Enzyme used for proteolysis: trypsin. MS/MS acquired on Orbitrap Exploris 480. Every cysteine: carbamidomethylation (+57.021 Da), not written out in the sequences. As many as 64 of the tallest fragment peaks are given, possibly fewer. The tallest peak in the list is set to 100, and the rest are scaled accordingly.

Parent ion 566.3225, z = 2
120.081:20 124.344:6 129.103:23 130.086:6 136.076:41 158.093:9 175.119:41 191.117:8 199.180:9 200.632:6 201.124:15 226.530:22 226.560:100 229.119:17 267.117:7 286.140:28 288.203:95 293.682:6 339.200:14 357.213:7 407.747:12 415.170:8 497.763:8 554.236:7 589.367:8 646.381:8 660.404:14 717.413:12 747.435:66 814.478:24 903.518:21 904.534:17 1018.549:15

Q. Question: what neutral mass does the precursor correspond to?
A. Take the m/z, subtract 1.00728, multiply what remains by 2, and you get 1130.630 Da.

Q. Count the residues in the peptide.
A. Peptide length = 11 residues.

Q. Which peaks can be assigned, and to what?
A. 175.119 [y1 +R]; 288.203 [y2 +I]; 589.367 [y5 +TSL]; 660.404 [y6 +A]; 747.435 [y7 +S]; 903.518 [y9 +GV]; 1018.549 [y10 +D]; 229.119 [b2 +LD]; 286.140 [b3 +G]; 158.093 [y1-NH3]; 201.124 [a2]

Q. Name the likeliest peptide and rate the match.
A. LDGVSATSLIR, high, 99%

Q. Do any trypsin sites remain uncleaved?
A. Zero missed sites.

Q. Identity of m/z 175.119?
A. The peak at m/z 175.119 comes from y1, that is, the last residue (R), charge 1+.